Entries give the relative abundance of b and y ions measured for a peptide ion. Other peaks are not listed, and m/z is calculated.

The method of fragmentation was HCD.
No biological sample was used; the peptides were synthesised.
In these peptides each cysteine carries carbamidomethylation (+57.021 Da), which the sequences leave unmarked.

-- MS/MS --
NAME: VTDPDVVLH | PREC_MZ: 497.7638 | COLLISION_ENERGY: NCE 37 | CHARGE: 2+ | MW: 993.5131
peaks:
156.077: 100.0 "y1"
201.123: 22.3 "b2"
269.161: 70.7 "y2"
316.150: 3.0 "b3"
340.192: 35.2 "y6²⁺"
368.229: 26.5 "y3"
397.706: 1.7 "y7²⁺"
467.298: 15.1 "y4"
528.230: 11.1 "b5"
582.325: 18.8 "y5"
627.298: 9.8 "b6"
679.377: 43.5 "y6"
794.404: 8.9 "y7"
895.452: 5.7 "y8"

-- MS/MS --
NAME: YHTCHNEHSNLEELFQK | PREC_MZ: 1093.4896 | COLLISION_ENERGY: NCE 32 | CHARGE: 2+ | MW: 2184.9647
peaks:
147.113: 6.3 "y1"
275.171: 23.8 "y2"
301.130: 67.6 "b2"
402.177: 24.0 "b3"
422.240: 50.0 "y3"
535.324: 31.2 "y4"
562.208: 7.5 "b4"
622.817: 4.4 "y10²⁺"
640.747: 15.9 "b10²⁺"
664.366: 15.5 "y5"
697.289: 23.2 "b11²⁺"
699.267: 7.0 "b5"
761.810: 31.3 "b12²⁺"
793.409: 9.7 "y6"
813.310: 12.4 "b6"
826.331: 100.0 "b13²⁺"
882.873: 41.4 "b14²⁺"
892.905: 4.6 "y14²⁺"
906.493: 5.6 "y7"
942.352: 17.3 "b7"
943.429: 30.0 "y15²⁺"
956.408: 19.5 "b15²⁺"
1011.958: 16.1 "y16²⁺"
1079.411: 16.7 "b8"
1107.568: 15.3 "y9"
1166.443: 5.2 "b9"
1244.627: 11.0 "y10"
1280.486: 9.9 "b10"
1373.670: 5.3 "y11"
1393.570: 5.1 "b11"
1487.713: 6.7 "y12"
1522.613: 8.8 "b12"
1624.771: 8.9 "y13"
1651.655: 10.9 "b13"
1764.740: 10.7 "b14"
1911.808: 3.7 "b15"

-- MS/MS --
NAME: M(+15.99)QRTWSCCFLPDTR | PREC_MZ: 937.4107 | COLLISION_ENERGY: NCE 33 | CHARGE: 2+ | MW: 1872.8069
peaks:
175.119: 7.0 "y1"
276.101: 2.0 "b2"
276.167: 100.0 "y2"
488.246: 11.0 "y4"
601.330: 3.6 "y5"
863.893: 5.2 "y13²⁺"
1068.460: 2.5 "y8"
1155.492: 5.5 "y9"
1341.571: 4.7 "y10"
1386.575: 2.8 "b10"
1442.619: 5.9 "y11"
1598.655: 12.9 "b12"